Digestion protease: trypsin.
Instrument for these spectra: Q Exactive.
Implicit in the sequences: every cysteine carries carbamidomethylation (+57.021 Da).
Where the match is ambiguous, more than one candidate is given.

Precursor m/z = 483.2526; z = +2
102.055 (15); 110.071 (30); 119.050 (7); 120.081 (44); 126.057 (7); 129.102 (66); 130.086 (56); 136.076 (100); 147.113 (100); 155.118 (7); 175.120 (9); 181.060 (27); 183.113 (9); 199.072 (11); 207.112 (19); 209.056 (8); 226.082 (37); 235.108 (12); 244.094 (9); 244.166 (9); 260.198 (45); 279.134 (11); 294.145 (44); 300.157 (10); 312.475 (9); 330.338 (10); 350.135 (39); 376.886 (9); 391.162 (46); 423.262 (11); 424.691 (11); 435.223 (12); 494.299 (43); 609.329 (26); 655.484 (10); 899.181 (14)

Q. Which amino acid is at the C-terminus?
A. Lysine, symbol K.

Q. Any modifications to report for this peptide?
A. None.

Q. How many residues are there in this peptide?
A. It has 8 residues.

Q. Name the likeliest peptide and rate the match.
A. ENLDAYIK
ID confidence: 0.99

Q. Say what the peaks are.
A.
| m/z | ion |
|---|---|
| 102.055 | a1 |
| 129.102 | y1-H2O |
| 130.086 | y1-NH3 |
| 136.076 | Y immonium |
| 147.113 | y1 |
| 207.112 | internal AY-CO |
| 226.082 | b2-H2O |
| 235.108 | internal AY |
| 244.094 | b2 |
| 260.198 | y2 |
| 300.157 | internal LDA |
| 350.135 | internal DAY |
| 423.262 | y3 |
| 494.299 | y4 |
| 609.329 | y5 |

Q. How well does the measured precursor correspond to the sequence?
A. The mass error is +4.2 ppm, as the calculated m/z is 483.2506.

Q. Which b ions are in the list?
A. b2.

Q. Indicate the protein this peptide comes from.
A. HD domain-containing protein (HMPREF9195_01447, A0AA87TES1, Treponema medium), residues 224 to 231.